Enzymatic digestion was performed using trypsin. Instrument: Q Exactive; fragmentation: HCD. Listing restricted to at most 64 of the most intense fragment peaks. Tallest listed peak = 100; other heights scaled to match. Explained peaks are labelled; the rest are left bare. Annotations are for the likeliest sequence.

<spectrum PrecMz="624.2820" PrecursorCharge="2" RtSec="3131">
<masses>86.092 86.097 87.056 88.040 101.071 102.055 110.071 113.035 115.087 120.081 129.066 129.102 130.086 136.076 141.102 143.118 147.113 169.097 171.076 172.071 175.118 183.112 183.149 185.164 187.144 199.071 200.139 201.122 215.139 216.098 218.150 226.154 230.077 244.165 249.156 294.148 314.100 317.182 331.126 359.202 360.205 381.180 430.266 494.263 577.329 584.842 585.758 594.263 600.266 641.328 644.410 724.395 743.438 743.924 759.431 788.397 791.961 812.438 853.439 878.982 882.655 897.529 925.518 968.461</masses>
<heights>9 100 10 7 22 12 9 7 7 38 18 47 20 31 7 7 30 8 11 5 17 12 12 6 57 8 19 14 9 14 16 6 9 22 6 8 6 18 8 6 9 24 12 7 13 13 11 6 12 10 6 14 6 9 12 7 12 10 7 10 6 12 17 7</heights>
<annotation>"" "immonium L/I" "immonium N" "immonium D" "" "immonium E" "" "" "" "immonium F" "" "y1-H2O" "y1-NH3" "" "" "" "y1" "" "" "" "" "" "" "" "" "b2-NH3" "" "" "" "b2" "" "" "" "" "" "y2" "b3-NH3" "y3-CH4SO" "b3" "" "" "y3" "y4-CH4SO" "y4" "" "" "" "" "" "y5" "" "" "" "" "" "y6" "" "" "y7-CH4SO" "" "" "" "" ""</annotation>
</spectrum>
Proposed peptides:
1. TNDEFFLSM[Oxidation]K, probability 0.99
PTMs: oxidation on M9; Precursor mass error: -3.6 ppm; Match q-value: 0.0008; Neutral mass: 1246.549 Da; Residues whose order the peaks leave open: T1-N2